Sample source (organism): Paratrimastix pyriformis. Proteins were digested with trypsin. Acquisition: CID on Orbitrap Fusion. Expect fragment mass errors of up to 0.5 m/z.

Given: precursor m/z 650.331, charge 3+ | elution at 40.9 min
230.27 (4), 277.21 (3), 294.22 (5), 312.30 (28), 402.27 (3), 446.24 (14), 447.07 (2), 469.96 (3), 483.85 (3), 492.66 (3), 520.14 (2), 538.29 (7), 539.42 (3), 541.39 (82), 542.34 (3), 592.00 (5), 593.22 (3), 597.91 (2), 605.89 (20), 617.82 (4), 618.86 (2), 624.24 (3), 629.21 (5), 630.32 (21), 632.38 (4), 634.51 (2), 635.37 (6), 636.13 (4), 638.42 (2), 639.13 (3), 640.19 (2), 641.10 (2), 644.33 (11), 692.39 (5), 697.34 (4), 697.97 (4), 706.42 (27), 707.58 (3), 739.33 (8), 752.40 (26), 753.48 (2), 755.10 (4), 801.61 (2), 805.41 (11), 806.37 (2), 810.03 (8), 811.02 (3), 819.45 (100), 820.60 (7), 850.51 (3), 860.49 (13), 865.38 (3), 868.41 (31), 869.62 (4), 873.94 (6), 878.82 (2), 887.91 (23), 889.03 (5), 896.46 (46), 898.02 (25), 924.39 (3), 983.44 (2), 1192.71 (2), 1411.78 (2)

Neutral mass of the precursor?
It comes to 1947.971 Da, via (m/z − 1.00728) × 3.

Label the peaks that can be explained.
y2 +HR = 312.30; y4 +PE = 538.29; y6 +SN = 739.33; y7 +E = 868.41; y8 +D = 983.44; y10++ +K(+229.16)Y = 752.40; y11++ +D = 810.03; b2 +(+229.16)-TD = 446.24; b3++ +K(+229.16) = 402.27; b5++ +YD = 541.39; b6++ +E = 605.89; b8 +SN = 1411.78; b8++ = 706.42; b9++ +P = 755.10; b10++ +E = 819.45; b11++ +H = 887.91; y2-H2O = 294.22; y5-NH3 = 635.37; b6-H2O = 1192.71; b8-H2O++ = 697.34; p-H2O+++ = 644.33; b2 isotope = 447.07; y4 isotope = 539.42

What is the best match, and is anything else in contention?
(+229.16)-TDK(+229.16)YDESNPEHR (99%)

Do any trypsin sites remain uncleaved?
1, on the C-terminal side of K3.

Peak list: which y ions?
y2, y4, y6, y7, y8, y10 and y11.

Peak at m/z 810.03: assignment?
The ion at m/z 810.03 is y11++, corresponding to the last 11 residues (DKYDESNPEHR), charge 2+.

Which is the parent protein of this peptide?
Sterol 4-C-methyltransferase strm-1 (PAPYR_9081, A0ABQ8UBX8), residues 226 to 237.